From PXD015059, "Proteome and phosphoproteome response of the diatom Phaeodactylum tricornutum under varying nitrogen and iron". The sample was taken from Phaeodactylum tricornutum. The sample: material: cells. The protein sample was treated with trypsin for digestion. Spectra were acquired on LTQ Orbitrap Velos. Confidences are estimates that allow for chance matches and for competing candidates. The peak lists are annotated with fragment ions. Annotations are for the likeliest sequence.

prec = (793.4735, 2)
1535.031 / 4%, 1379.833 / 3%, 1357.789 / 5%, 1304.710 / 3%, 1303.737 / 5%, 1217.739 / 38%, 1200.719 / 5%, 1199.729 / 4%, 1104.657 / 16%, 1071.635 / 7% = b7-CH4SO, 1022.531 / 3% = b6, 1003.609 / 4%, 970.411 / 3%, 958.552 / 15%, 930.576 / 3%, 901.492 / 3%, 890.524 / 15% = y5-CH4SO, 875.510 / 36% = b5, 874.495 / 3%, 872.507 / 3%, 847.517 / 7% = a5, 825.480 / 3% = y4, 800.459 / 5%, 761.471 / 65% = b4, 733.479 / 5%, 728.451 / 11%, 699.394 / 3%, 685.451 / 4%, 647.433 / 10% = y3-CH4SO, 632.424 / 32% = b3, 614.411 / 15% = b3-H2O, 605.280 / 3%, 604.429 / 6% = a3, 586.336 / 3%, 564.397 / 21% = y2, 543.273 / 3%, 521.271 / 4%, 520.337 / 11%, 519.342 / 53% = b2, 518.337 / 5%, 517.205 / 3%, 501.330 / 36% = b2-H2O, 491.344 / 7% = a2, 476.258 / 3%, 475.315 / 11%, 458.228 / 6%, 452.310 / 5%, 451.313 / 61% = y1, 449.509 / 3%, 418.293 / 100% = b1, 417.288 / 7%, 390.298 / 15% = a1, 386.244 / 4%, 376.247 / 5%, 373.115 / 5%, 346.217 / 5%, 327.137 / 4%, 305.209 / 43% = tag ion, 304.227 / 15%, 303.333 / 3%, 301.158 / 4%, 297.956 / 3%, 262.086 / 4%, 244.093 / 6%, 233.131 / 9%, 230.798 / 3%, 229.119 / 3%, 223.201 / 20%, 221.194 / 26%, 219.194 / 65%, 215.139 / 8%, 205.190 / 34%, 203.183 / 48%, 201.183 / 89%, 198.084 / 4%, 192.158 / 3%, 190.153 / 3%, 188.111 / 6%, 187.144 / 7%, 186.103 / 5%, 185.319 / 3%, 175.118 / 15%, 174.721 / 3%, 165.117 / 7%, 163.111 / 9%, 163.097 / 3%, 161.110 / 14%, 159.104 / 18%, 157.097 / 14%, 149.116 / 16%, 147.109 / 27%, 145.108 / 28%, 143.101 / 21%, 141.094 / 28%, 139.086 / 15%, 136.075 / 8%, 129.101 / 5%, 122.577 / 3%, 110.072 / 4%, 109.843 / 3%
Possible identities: {"[+304.2054]-LTIENM[+15.9949]LK[+304.2054]": "99%"}
Chemical formula: C56[13C]14H124N16[15N]2O20S; Source protein: Aspartate/glutamate/uridylate kinase domain-containing protein (PTTT1_LOCUS29331, A0A8J9X637); Species: Phaeodactylum tricornutum; Precursor neutral mass: 1584.932 Da; Order taken from the database: none